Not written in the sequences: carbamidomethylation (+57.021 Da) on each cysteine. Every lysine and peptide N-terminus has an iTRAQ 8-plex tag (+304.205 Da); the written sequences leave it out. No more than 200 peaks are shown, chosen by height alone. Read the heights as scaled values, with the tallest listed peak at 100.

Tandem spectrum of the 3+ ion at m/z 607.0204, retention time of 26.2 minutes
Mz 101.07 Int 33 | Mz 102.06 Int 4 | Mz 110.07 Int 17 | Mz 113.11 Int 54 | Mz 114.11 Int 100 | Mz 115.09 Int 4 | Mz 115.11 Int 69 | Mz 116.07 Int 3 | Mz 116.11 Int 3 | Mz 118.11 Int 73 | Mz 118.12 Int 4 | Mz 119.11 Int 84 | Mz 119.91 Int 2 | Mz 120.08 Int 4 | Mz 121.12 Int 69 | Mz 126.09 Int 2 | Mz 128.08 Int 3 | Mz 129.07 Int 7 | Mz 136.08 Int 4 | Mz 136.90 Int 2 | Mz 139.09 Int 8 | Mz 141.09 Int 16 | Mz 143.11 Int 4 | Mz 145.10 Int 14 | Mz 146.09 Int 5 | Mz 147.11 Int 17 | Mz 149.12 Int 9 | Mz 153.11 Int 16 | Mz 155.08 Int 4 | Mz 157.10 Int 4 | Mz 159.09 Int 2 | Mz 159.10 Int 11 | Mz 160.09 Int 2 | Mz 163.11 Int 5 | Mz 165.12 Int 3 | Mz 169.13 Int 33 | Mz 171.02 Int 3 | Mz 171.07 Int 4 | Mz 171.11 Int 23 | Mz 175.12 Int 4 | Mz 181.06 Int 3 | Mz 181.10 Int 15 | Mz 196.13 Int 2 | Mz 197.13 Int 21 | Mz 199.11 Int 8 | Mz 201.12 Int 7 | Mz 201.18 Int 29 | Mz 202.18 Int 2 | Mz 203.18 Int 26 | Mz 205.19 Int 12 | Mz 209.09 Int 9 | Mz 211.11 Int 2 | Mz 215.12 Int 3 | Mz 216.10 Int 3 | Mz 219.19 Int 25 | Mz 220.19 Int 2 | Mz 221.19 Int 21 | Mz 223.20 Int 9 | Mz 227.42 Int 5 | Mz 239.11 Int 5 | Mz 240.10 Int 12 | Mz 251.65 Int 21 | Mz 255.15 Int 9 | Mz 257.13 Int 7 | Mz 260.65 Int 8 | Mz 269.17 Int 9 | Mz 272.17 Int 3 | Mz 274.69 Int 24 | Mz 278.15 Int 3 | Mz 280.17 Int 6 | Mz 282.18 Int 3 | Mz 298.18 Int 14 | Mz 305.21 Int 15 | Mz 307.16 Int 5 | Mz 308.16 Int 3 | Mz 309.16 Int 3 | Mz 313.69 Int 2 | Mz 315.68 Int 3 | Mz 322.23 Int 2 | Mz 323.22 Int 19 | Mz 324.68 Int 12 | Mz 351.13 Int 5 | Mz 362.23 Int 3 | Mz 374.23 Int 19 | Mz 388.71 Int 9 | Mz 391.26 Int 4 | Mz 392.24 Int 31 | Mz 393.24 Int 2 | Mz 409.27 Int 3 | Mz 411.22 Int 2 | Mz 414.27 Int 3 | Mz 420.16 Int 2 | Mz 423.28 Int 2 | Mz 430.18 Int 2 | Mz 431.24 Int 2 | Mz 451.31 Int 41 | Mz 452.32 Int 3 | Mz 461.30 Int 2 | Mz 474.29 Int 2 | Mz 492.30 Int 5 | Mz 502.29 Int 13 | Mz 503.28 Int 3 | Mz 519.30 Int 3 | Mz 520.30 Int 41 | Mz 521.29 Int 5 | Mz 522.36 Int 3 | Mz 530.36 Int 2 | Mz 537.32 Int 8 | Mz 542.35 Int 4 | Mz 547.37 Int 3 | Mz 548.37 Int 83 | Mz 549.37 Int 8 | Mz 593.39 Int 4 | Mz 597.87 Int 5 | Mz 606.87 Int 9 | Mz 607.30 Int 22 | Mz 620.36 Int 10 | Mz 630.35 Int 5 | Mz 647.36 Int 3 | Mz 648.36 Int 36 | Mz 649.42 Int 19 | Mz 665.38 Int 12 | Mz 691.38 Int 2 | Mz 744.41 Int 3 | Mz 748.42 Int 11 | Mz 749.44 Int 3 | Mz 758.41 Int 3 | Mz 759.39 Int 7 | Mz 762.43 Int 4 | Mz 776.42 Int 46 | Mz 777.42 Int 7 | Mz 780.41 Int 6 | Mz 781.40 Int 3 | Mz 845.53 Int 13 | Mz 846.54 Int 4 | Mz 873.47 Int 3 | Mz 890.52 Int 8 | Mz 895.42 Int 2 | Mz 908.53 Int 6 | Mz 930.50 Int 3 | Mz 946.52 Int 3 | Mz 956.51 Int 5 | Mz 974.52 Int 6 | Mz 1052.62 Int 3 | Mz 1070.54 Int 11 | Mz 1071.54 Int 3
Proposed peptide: SQQQPTPVTPK - 99%
Calculated mass: 1818.0461 Da | Error: -3.7 ppm | Observed mass: 1818.039 Da
Peak labels: y1+ 451.31; y2+ 548.37; y2++ 274.69; y3+ 649.42; y5+ 845.53; y5++ 423.28; b1+ 392.24; b2+ 520.30; b3+ 648.36; b4+ 776.42; b5+ 873.47; b6+ 974.52; y2-H2O+ 530.36; y5-H2O++ 414.27; b2-H2O+ 502.29; b3-H2O+ 630.35; b4-H2O+ 758.41; b4-NH3+ 759.39; b6-H2O+ 956.51; a2+ 492.30; a3+ 620.36; a4+ 748.42; a6+ 946.52; internal-TPV 298.18; Imm-Q 101.07; whole tag 305.21; reporter 113.11; reporter 114.11; reporter 115.11; reporter 116.11; reporter 118.11; reporter 118.12; reporter 119.11; reporter 121.12; b1+ M+1 393.24; y1+ M+1 452.32; y2+ M+1 549.37; b4+ M+1 777.42

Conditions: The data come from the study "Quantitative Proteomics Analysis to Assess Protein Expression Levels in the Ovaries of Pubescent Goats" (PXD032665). Organism: Capra hircus. Enzymatic digestion was performed using trypsin. The experiment used Q Exactive HF as its mass spectrometer.